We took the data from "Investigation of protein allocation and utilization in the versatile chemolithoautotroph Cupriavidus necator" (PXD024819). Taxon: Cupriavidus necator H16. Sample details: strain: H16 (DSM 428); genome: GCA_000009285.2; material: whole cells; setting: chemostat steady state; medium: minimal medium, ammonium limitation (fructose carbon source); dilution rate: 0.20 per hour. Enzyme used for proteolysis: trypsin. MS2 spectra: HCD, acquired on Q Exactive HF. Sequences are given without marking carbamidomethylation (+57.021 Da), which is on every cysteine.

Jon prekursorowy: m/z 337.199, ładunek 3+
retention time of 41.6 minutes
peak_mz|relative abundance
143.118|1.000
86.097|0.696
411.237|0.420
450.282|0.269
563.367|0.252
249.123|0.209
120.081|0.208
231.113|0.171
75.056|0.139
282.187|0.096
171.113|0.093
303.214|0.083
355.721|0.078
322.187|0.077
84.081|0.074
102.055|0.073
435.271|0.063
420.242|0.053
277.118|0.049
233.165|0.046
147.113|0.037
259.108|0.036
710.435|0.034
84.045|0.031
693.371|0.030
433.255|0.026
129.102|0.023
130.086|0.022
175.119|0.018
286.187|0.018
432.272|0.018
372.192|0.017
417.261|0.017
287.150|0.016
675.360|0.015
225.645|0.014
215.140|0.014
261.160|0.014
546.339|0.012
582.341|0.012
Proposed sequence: GIEFLFRK
Reliability: 99%
Formula: C49H76N12O11; Calculated mass: 1008.5757 Da; Bonds covered: 6 of 7; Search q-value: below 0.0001; Protein match: Dihydrolipoyl dehydrogenase (odhL, P52992); Residues: 107-114; Precursor neutral mass: 1008.575 Da
Annotation: immonium E-H2O (84.045), immonium K-NH3 (84.081), immonium L/I (86.097), immonium E (102.055), immonium F (120.081), y1-H2O (129.102), y1-NH3 (130.086), a2 (143.118), y1 (147.113), b2 (171.113), y3^2 (225.645), internal FL-CO (233.165), internal EF-CO (249.123), internal EF-H2O (259.108), internal FL (261.160), internal EF (277.118), y4^2 (282.187), y2-NH3 (286.187), y2 (303.214), y5^2 (355.721), y6-H2O^2 (411.237), internal LFR (417.261), y6^2 (420.242), y3-H2O (432.272), y3-NH3 (433.255), y3 (450.282), y4-NH3 (546.339), y4 (563.367), y5 (710.435)